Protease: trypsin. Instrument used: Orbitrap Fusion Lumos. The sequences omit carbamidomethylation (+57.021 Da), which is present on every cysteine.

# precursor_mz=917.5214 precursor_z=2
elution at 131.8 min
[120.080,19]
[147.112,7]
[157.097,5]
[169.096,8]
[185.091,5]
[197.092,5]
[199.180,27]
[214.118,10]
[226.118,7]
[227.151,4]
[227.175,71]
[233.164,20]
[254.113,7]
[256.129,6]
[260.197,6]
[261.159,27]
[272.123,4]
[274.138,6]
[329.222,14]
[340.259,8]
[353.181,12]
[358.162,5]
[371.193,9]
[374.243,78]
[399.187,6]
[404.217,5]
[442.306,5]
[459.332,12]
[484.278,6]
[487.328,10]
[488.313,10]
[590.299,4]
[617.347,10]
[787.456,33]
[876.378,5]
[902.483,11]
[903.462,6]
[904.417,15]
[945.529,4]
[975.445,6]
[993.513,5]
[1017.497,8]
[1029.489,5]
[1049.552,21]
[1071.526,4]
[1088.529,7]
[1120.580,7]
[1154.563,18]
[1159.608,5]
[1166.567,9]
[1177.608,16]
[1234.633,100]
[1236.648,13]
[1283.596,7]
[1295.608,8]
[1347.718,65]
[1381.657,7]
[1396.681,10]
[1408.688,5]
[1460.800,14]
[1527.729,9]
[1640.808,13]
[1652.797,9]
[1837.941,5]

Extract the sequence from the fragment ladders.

The neutral mass calculated from the precursor m/z 917.5214 and charge 2+ is 1833.028 Da.

The y ladder begins at 19.018 (water plus a proton) and is read from the C-terminus:
y1 147.112: +128.094 = K
y2 260.197: +113.085 = L/I
y4 488.313: +228.116 = a mass that would fit D + L/I, or E + V
y5 617.347: +129.034 = E
y7 787.456: +170.109 = a mass that would fit A + V, or G + L/I
y8 902.483: +115.027 = D
y9 1049.552: +147.069 = F
y10 1120.580: +71.028 = A
y11 1177.608: +57.028 = G
y12 1234.633: +57.025 = G
y13 1347.718: +113.085 = L/I
y14 1460.800: +113.082 = L/I
Delta mass, final y ion to intact peptide (MH+): 373.24 = a stretch of undetermined residues

Series: b; read from: N-terminus; start: a proton (1.007):
b2 227.175: +226.168 = perhaps L/I + L/I
b3 374.243: +147.068 = F
b4 487.328: +113.085 = L/I

Combined: <gap 226.168>FLLGGAFD<gap 170.109>E<gap 228.116>LK. These steps give only the mass of each gap. Mass does not tell L from I, so L stands for either.

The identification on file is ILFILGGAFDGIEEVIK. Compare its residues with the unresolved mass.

IL accounts for the 226.168 gap (calc. 226.168).
GI accounts for the 170.109 gap (calc. 170.106).
EV accounts for the 228.116 gap (calc. 228.111).
The whole peptide comes to 1833.029 Da, against 1833.028 measured.

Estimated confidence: firm, 99%
Peak annotations: 147.112 is y1; 260.197 is y2; 488.313 is y4; 617.347 is y5; 787.456 is y7; 902.483 is y8; 1049.552 is y9; 1120.580 is y10; 1177.608 is y11; 1234.633 is y12; 1347.718 is y13; 1460.800 is y14; 227.175 is b2; 374.243 is b3; 487.328 is b4; 1159.608 is y11-H2O; 199.180 is a2; 459.332 is a4; 233.164 is internal LF-CO; 261.159 is internal LF; 358.162 is internal EEV; 120.080 is imm F